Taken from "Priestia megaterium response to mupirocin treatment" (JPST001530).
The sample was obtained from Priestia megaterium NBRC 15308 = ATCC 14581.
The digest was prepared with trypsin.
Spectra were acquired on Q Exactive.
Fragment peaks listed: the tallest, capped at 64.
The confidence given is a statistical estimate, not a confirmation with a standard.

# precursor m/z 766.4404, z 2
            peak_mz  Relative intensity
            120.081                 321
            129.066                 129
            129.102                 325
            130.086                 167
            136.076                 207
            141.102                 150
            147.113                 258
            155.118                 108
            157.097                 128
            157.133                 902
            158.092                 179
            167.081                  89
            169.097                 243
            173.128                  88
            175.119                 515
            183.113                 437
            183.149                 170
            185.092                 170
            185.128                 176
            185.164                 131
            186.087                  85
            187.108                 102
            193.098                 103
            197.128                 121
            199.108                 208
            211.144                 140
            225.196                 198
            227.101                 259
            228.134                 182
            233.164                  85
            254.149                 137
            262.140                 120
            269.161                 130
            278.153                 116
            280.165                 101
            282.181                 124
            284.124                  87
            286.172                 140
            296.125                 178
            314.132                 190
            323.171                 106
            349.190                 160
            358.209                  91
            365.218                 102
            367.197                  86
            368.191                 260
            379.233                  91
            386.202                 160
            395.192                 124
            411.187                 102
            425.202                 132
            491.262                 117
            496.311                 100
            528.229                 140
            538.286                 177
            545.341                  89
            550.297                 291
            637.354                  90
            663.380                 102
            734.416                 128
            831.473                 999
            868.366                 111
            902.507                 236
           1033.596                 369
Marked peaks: 129.102 is y1-H2O | 130.086 is y1-NH3 | 136.076 is Imm-Y | 147.113 is y1 | 157.133 is a2 | 185.128 is b2 | 228.134 is int. IGG | 262.140 is y2 | 358.209 is a5 | 368.191 is b5-H2O | 386.202 is b5 | 425.202 is y3 | 496.311 is int. PLSVV | 538.286 is y4 | 637.354 is y5 | 1033.596 is y9
Top candidate: AIGGSLPLSVVLYDK
Conf.: 99%
Could also be: none found
Calculated monoisotopic mass: 1530.8657 Da | Error: +0.3 ppm | Explained intensity: 31% | Cleavages seen: 8 of 14 | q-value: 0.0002 | Source protein: Diaminobutyrate--2-oxoglutarate transaminase (BG04_987, A0A0B6AWP1) | Protein's organism: Priestia megaterium